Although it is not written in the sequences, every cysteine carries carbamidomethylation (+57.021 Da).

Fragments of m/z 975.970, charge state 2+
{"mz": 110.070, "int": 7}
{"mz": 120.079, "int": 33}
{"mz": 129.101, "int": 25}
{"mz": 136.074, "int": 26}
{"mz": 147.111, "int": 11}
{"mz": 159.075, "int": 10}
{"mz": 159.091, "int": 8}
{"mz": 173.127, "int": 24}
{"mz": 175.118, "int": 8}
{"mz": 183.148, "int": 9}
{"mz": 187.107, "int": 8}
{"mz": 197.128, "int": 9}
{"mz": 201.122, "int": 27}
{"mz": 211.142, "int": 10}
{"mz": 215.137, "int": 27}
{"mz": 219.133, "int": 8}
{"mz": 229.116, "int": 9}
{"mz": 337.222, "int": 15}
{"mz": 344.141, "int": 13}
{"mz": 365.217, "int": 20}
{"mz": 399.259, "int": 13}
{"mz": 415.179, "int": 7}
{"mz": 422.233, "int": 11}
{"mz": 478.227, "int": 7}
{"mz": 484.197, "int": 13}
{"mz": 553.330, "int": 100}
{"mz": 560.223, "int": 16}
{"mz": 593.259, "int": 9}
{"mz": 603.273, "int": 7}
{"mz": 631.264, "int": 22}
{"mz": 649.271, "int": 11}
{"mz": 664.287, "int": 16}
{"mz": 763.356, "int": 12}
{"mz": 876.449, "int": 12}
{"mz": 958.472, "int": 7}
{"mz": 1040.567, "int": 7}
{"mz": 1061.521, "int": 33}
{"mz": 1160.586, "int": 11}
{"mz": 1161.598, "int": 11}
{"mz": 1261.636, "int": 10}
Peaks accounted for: 147.111 is y1 +K, 478.227 is y4 +AME, 593.259 is y5 +D, 664.287 is y6 +A, 763.356 is y7 +V, 876.449 is y8 +L, 1061.521 is y10 +GQ, 1160.586 is y11 +V, 1261.636 is y12 +T, 201.122 is b2 +SI, 129.101 is y1-H2O, 173.127 is a2, 1161.598 is y11 iso1
Possible identities:
#1 SISASDETVGQLVADAMEK [high]
Modified residues: none
Molecular formula: C80H135N21O33S
Theoretical neutral mass: 1949.9252 Da
Matched intensity: 32%
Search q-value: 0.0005
Cleavage: one end was not made by the enzyme
Residues the ladder does not order: S1-I2, S3-E7, G10-Q11, A16-E18

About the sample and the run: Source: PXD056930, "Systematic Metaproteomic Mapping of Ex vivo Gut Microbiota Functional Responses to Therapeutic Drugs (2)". Recorded for this sample: organism: human gut metagenome; material: feces (ex vivo cultured gut microbiota). Peptides were produced with trypsin as the protease. Setup: Orbitrap Exploris 480, HCD.